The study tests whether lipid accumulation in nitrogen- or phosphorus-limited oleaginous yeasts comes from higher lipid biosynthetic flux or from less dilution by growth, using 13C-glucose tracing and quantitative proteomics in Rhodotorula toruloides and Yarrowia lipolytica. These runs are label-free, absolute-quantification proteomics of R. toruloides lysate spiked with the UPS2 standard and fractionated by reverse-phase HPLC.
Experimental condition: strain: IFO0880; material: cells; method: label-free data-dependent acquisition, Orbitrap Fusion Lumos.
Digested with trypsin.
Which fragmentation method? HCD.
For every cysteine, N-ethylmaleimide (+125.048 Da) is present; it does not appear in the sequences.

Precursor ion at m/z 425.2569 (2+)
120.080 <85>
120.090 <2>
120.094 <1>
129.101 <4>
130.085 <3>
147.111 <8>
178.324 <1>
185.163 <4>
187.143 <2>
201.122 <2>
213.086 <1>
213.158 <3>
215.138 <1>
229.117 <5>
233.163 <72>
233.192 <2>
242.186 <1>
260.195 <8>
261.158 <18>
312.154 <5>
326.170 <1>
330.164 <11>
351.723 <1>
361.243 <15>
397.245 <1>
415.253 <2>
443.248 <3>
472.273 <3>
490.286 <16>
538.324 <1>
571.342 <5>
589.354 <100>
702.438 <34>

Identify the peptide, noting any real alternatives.
FLVETLK
Est. probability: 99%

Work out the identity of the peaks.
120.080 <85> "Imm-F"
120.090 <2> "?"
120.094 <1> "?"
129.101 <4> "y1-18"
130.085 <3> "y1-17"
147.111 <8> "y1"
178.324 <1> "?"
185.163 <4> "internal LV-28"
187.143 <2> "internal TL-28"
201.122 <2> "internal VE-28"
213.086 <1> "?"
213.158 <3> "internal LV"
215.138 <1> "internal TL"
229.117 <5> "internal VE"
233.163 <72> "a2"
233.192 <2> "?"
242.186 <1> "y2-18"
260.195 <8> "y2"
261.158 <18> "b2"
312.154 <5> "internal VET-18"
326.170 <1> "?"
330.164 <11> "internal VET"
351.723 <1> "y6(2+)"
361.243 <15> "y3"
397.245 <1> "?"
415.253 <2> "?"
443.248 <3> "internal LVET"
472.273 <3> "y4-18"
490.286 <16> "y4"
538.324 <1> "?"
571.342 <5> "y5-18"
589.354 <100> "y5"
702.438 <34> "y6"

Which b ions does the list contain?
b2.

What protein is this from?
RHTO0S12e04192g1_1 (RHTO0S_12e04192g, A0A061BAM3, Rhodotorula toruloides), residues 766 to 772; number of other genes with the same peptide: 2.

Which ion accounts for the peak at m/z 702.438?
The signal at m/z 702.438 is annotated y6: the last 6 residues (LVETLK), charge 1+.

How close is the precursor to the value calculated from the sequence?
Theoretical m/z = 425.2577, thus error = -1.8 ppm.